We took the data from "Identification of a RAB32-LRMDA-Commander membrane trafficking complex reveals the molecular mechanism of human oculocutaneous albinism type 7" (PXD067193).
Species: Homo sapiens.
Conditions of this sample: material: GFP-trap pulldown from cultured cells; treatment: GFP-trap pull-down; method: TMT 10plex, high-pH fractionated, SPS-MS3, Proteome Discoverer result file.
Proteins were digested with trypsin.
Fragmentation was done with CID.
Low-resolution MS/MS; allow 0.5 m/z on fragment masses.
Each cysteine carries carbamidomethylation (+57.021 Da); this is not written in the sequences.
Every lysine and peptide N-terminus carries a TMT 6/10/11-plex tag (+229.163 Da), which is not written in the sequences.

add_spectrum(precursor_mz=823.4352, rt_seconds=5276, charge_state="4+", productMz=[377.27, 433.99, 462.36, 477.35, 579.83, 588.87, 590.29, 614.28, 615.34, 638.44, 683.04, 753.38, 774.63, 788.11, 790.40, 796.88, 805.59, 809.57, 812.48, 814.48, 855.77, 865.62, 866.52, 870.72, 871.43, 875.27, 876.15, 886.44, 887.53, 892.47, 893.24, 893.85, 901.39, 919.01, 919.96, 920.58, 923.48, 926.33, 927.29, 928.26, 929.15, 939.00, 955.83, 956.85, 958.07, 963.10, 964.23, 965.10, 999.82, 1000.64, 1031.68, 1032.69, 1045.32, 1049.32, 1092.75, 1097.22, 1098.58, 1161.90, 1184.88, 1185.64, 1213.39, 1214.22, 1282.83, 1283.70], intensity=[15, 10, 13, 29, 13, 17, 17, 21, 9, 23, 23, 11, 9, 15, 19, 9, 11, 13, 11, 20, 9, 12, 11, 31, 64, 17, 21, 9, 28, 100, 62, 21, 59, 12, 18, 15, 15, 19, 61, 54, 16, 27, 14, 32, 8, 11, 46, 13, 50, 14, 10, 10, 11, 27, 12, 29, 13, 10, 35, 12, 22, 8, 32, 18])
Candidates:
  GGHSGQLGPSSVAPSFRPEDELEHLTK (high, 99%)
Formula: C138[13C]8H230N38[15N]2O46; Monoisotopic mass: 3289.7097 Da; Precursor error: +0.6 ppm; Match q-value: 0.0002; Source protein: Lipoma-preferred partner (LPP, Q93052); Location: 372-398; Organism: Homo sapiens
Peak assignments: b(24)+++ 901.39, y(15)++ 999.82, y(14)++ 964.23, y(19)++ 1184.88, b(23)++ 1282.83, b(20)++ 1097.22, y(2) 477.35, y(16)++ 1049.32, b(13)++ 683.04, y(20)++ 1213.39, y(3) 590.29, b(6)++ 377.27, b(8) 923.48, b(8)++ 462.36, y(7) 1098.58, y(17)++ 1092.75, b(6) 753.38, b(21)++ 1161.90, b(7)++ 433.99